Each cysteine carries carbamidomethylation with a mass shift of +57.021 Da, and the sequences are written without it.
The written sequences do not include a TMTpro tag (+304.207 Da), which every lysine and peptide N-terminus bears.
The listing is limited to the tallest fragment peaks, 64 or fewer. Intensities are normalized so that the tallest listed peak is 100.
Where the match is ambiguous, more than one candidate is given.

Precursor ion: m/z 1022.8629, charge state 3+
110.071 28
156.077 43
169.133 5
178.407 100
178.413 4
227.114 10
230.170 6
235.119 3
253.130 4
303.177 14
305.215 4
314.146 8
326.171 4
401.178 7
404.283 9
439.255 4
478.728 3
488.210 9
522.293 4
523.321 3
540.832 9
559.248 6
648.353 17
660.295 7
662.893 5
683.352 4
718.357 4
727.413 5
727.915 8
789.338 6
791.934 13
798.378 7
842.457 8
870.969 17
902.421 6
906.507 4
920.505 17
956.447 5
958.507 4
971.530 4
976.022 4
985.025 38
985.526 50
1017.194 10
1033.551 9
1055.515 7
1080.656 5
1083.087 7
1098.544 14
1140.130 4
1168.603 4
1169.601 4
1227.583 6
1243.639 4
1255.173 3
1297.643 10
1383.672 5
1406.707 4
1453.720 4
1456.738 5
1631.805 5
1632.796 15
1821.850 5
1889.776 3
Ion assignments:
156.077  y1 +H
227.114  y2 +A
314.146  y3 +S
401.178  y4 +S
488.210  y5 +S
559.248  y6 +A
660.295  y7 +T
789.338  y8 +E
902.421  y9 +L
1098.544  y11 +PV
1227.583  y12 +E
1383.672  y14 +GV
404.283  b1 +V
648.353  b3 +ED
1080.656  b4 +K
540.832  b4^2+
662.893  b6^2+ +PF
727.413  b7^2+ +E
791.934  b8^2+ +E
842.457  b9^2+ +T
870.969  b10^2+ +G
920.505  b11^2+ +V
985.025  b12^2+ +E
1033.551  b13^2+ +P
1083.087  b14^2+ +V
798.378  y16-H2O^2+
976.022  b12-H2O^2+
1017.194  p-NH3^3+
326.171  internal-VEP
439.255  internal-EPVL
110.071  imm H
305.215  intact tag
727.915  b7^2+ isotope
985.526  b12^2+ isotope
Likeliest peptide: VEDKPFEETGVEPVLETASSSAH (99%)
Modified residues: only the fixed ones; Chemical formula: C122[13C]14H214N28[15N]4O47; Monoisotopic mass: 3065.5690 Da; Precursor error: -0.7 ppm; Share of listed intensity explained: 62%; Cleavages seen: 20 of 22; Organism: Homo sapiens; Observed mass: 3065.567 Da; Termini: one end was not made by the enzyme; Order not shown by the fragments: E2-D3, P5-F6

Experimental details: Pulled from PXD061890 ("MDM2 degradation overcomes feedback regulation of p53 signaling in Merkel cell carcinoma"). The analysed material came from Homo sapiens. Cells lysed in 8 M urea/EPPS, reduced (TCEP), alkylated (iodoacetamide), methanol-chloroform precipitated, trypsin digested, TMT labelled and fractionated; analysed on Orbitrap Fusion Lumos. Protease: trypsin. MS instrument: Orbitrap Fusion Lumos | fragmentation: HCD.